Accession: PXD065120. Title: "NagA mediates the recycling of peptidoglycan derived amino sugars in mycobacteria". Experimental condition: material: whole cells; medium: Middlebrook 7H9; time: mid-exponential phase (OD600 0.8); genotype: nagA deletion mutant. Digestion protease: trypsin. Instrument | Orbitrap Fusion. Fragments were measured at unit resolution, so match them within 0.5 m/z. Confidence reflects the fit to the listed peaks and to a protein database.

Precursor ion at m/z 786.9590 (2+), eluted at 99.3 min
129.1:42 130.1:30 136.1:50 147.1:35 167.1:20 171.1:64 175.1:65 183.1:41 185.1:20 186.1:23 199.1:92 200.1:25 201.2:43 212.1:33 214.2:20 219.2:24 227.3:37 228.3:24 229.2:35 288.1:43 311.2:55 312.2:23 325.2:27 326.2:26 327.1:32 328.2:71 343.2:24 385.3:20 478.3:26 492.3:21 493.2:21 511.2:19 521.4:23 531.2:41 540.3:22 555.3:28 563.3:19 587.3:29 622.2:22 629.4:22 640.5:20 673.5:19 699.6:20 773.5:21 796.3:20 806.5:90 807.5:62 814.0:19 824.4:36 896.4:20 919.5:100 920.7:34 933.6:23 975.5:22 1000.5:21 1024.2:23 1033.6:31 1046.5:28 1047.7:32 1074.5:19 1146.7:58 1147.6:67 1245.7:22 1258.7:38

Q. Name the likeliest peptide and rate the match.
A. VVEVNLIGTFNVIR (confidence 99%)

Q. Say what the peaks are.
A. 171.1 = a2; 175.1 = y1; 199.1 = b2; 288.1 = y2; 328.2 = b3; 806.5 = y7; 824.4 = b8; 919.5 = y8; 920.7 = y8 13C; 1146.7 = y10; 1245.7 = y11